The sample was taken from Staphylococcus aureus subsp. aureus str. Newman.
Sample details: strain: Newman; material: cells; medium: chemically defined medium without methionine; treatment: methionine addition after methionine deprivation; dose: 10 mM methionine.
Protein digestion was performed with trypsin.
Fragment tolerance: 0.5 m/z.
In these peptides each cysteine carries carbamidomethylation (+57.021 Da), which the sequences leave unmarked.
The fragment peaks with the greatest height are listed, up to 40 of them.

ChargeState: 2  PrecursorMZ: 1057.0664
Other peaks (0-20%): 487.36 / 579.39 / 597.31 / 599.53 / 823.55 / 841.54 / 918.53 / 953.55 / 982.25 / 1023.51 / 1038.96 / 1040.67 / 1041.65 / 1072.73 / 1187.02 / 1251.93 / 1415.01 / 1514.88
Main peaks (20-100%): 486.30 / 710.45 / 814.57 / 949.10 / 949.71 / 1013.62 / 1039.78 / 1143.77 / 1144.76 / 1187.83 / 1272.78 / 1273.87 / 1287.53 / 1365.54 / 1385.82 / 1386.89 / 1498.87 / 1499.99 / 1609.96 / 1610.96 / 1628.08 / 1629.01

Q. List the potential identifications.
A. ESPTSILIEAEESKIPEIK
Estimated confidence: almost certain, 99%

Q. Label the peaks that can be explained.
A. 486.30 is y(4); 599.53 is y(5) +I; 814.57 is y(7) +SK; 1072.73 is y(9) +EE; 1143.77 is y(10) +A; 1272.78 is y(11) +E; 1385.82 is y(12) +I; 1498.87 is y(13) +L; 949.10 is y(17)++; 841.54 is b(8); 1041.65 is b(10) +EA; 1514.88 is b(14); 1628.08 is b(15) +I; 597.31 is b(6)-H2O; 823.55 is b(8)-H2O; 1023.51 is b(10)-H2O; 1609.96 is b(15)-H2O; 710.45 is b(7)-H2O or y(6)-NH3; 487.36 is y(4) isotope; 1144.76 is y(10) isotope; 1273.87 is y(11) isotope; 1386.89 is y(12) isotope; 1499.99 is y(13) isotope; 1610.96 is b(15)-H2O isotope; 1629.01 is b(15) isotope

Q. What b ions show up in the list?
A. b8, b10, b14 and b15.

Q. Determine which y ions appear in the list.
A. y4, y5, y7, y9, y10, y11, y12, y13 and y17.

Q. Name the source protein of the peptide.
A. Uncharacterized protein (NWMN_0842, A0A0H3K7S4), residues 145 to 163.